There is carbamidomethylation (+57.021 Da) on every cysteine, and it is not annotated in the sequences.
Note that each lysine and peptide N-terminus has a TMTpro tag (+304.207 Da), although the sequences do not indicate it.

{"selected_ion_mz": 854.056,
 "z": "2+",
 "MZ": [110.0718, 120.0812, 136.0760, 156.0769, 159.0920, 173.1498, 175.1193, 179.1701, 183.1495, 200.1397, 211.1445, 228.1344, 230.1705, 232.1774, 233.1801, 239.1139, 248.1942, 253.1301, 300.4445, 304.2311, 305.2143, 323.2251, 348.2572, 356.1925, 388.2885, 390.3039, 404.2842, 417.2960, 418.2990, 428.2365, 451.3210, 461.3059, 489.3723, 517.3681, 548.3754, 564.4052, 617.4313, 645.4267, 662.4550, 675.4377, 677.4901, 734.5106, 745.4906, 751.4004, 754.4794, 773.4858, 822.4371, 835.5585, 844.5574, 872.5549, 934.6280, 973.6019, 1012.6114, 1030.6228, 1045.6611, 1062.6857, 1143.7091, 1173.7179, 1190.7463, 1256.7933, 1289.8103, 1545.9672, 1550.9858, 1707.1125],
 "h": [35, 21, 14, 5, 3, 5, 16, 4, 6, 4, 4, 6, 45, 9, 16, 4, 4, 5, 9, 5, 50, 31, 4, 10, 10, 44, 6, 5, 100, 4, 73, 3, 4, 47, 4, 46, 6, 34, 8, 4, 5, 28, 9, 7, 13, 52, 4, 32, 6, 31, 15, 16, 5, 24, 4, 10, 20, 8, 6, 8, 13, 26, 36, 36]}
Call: IVQQVTGILK - 99%
Mods: only the fixed ones
Molecular formula: C66[13C]14H141N15[15N]4O20
Calculated mass: 1706.0951 Da
Bonds covered: 9 of 9
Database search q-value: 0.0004
Protein match: Proton-coupled zinc antiporter SLC30A5 (SLC30A5, Q8TAD4)
Residues: 706-715
Organism: Homo sapiens
Order not fixed by the main ion series: none
Peak labels: {"y1": 451.3210, "y2": 564.4052, "y3": 677.4901, "y4": 734.5106, "y5": 835.5585, "y6": 934.6280, "y7": 1062.6857, "y8": 1190.7463, "y9": 1289.8103, "b1": 418.2990, "b2": 517.3681, "b3": 645.4267, "b4": 773.4858, "b5": 872.5549, "b6": 973.6019, "b7": 1030.6228, "b8": 1143.7091, "b9": 1256.7933, "y7-NH3": 1045.6611, "y8-NH3": 1173.7179, "b7-H2O": 1012.6114, "a1": 390.3039, "a2": 489.3723, "a3": 617.4313, "a4": 745.4906, "a5": 844.5574, "precursor": 1707.1125, "internal VQ-CO": 200.1397, "internal VQ": 228.1344, "internal VQQ": 356.1925, "cleaved tag": 305.2143}

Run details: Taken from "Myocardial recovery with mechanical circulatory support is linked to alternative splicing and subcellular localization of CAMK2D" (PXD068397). Sample species: Homo sapiens. Proteolytic enzyme: trypsin. The data come from Q Exactive HF-X. Charge deconvolution was applied to those fragments whose charge was readable.